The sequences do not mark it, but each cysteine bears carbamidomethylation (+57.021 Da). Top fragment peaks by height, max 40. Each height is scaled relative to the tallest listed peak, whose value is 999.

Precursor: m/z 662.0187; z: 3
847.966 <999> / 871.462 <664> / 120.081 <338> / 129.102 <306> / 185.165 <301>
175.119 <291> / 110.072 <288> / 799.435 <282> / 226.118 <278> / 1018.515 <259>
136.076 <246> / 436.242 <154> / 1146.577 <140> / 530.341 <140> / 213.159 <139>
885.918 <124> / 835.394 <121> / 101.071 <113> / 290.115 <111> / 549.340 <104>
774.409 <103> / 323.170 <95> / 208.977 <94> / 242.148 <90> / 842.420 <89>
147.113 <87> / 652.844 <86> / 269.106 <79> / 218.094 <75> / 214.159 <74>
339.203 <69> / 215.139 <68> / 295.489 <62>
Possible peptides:
1. AAM[Oxidation]PPQIIQFPEDQKVR (high)
Modified residues: oxidation on M3 | Molecular formula: C88H142N24O26S | Precursor mass error: +4.8 ppm | Protein match: Myosin light chain kinase, smooth muscle (MYLK, Q15746) | Protein positions: 1234-1250 | Precursor neutral mass: 1983.034 Da
Peak labels:
847.966  y14 2+
871.462  y7
120.081  F immonium
175.119  y1
799.435  y13 2+
226.118  b3-CH4SO
1018.515  y8
436.242  y7 2+
1146.577  y9
530.341  y4
101.071  Q immonium
290.115  b3
549.340  PPQII internal
774.409  y6
323.170  b4-CH4SO
242.148  QI internal
339.203  PQI internal

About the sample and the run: Sample: Homo sapiens. Proteolysis: trypsin. The instrument was Q Exactive HF.